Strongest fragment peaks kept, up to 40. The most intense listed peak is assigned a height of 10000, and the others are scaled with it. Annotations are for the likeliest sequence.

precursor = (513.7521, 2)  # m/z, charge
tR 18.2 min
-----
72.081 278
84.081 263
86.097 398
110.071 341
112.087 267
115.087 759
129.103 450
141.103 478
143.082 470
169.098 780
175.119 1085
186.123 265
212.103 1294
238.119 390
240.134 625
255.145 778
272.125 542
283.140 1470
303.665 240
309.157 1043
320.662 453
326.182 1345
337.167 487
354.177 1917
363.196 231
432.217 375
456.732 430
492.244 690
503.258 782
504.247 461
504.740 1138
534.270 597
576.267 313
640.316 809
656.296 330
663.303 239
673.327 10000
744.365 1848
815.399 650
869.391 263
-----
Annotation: 112.087 (imm. R-17) | 115.087 (int(AA-28)) | 141.103 (int(PA-28)) | 143.082 (int(AA)) | 169.098 (int(PA)) | 175.119 (y1) | 212.103 (b3) | 240.134 (int(PAA)) | 255.145 (a4) | 283.140 (b4) | 326.182 (a5) | 337.167 (y6^2) | 354.177 (b5) | 456.732 (y9^2) | 656.296 (y6-17) | 673.327 (y6) | 744.365 (y7) | 815.399 (y8)
Candidates:
1. GGPAAPSANER (confidence 0.99)
Intensity explained: 70%
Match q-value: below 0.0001
Order taken from the database: P6-E10

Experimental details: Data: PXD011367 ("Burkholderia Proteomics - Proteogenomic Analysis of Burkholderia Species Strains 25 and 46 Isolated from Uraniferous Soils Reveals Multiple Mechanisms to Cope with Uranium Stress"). This one is from Burkholderia sp. H5.7(2011). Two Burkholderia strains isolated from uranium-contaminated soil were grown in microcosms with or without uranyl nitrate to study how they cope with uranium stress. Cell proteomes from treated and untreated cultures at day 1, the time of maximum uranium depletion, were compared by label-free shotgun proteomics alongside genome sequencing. Sample conditions: strain: SRS-46; genome: SAMN08567954; material: cells; treatment: uranyl nitrate; dose: 1000 µM uranium; time: 1 day; medium: 4 M medium with 0.04% yeast extract. The protease here was trypsin. Recorded on Q Exactive.